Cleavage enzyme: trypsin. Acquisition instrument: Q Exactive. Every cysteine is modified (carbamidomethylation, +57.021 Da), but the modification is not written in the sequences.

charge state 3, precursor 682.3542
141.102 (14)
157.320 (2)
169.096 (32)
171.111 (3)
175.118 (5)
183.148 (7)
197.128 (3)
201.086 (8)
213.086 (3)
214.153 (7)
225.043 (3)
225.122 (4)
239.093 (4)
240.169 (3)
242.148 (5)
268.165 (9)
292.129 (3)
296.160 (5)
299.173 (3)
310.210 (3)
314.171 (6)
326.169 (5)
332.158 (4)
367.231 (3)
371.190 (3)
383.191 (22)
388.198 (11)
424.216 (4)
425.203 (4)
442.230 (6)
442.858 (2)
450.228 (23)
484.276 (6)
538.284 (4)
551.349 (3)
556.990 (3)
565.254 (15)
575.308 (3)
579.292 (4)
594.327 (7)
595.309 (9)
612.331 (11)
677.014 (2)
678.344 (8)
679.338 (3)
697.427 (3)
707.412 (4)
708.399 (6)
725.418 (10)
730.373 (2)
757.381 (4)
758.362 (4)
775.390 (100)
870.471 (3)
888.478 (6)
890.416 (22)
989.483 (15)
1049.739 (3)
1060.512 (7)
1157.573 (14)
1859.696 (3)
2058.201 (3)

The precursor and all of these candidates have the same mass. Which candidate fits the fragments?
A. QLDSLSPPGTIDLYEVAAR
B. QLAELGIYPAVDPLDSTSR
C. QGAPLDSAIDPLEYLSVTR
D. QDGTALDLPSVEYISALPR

Option B: QLAELGIYPAVDPLDSTSR.

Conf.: 0.99
Marked peaks: 175.12 y1 +R; 450.23 y4 +STS; 565.25 y5 +D; 678.34 y6 +L; 775.39 y7 +P; 388.20 y7++; 890.42 y8 +D; 989.48 y9 +V; 1060.51 y10 +A; 1157.57 y11 +P; 579.29 y11++; 242.15 b2 +QL; 442.23 b4 +AE; 612.33 b6 +LG; 725.42 b7 +I; 888.48 b8 +Y; 757.38 y7-H2O; 758.36 y7-NH3; 225.12 b2-NH3; 296.16 b3-NH3; 424.22 b4-H2O; 425.20 b4-NH3; 538.28 b5-NH3; 594.33 b6-H2O; 595.31 b6-NH3; 870.47 b8-H2O; 214.15 a2; 141.10 int(PA-CO); 169.10 int(PA); 171.11 int(LG); 201.09 int(AE); 213.09 int(DP); 268.17 int(PAV); 314.17 int(LAE); 326.17 int(DPL); 332.16 int(YPA); 371.19 int(AELG); 383.19 int(PAVD)